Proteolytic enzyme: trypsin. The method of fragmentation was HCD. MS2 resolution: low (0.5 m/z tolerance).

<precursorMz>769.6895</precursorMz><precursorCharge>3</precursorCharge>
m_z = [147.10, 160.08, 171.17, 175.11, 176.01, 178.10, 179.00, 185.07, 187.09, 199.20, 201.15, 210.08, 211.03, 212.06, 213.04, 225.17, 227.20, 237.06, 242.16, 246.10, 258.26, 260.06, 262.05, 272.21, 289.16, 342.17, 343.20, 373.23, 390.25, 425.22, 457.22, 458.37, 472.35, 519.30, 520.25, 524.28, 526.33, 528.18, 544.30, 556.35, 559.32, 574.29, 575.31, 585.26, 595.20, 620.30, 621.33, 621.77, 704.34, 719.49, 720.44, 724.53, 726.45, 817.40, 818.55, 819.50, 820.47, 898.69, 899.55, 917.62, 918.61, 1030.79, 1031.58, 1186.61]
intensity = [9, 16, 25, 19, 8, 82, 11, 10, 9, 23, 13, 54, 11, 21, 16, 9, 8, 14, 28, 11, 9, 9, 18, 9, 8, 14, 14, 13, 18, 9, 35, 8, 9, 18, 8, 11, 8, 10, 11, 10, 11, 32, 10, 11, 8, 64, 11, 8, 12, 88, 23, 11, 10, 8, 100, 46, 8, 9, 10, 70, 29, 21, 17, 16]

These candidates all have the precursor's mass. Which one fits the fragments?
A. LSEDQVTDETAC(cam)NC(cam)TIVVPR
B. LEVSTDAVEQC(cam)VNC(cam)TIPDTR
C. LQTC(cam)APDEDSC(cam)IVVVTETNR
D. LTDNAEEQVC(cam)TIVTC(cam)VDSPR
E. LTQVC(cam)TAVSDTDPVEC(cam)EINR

Option C, LQTC(cam)APDEDSC(cam)IVVVTETNR. b and y ions that find a matching peak: 7 for A, 2 for B, 13 for C, 4 for D and 5 for E.

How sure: 0.99
Identified fragments: 175.11 y1, 289.16 y2, 390.25 y3, 519.30 y4, 620.30 y5, 719.49 y6, 818.55 y7, 917.62 y8, 1030.79 y9, 242.16 b2, 574.29 b5, 559.32 b10++, 272.21 y2-NH3, 373.23 y3-NH3, 899.55 y8-H2O, 225.17 b2-NH3, 556.35 b5-H2O, 520.25 y4 iso1, 575.31 b5 iso1, 621.33 y5 iso1, 720.44 y6 iso1, 819.50 y7 iso1, 918.61 y8 iso1